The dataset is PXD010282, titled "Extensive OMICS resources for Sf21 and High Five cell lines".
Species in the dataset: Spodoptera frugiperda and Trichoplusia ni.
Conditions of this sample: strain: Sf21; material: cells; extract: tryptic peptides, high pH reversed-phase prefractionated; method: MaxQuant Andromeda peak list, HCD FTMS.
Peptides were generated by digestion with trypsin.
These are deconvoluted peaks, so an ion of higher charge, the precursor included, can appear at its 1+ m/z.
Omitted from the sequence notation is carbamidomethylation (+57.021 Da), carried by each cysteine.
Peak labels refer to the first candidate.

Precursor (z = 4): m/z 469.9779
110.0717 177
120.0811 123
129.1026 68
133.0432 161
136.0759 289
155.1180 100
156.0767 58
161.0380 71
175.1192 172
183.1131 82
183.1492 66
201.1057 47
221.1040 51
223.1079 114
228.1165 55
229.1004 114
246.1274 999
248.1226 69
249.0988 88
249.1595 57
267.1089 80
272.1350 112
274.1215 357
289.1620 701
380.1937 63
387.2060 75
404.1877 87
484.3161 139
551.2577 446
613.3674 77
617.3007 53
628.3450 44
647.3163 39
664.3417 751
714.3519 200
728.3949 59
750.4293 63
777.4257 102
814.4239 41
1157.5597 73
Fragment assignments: imm H 110.0717, imm Y 136.0759, y(1) 175.1192, b(4)++ 272.1350, b(3) 380.1937, y(5)-CH4SO 613.3674, y(6)-CH4SO 750.4293, y(6) 814.4239, y(9)-CH4SO 1157.5597
Shortlist:
1. IEHYLYEDHEM(ox)LLR	90%
Calculated mass: 1875.8825 Da | Precursor mass error: -0.0 ppm | Measured neutral mass: 1875.882 Da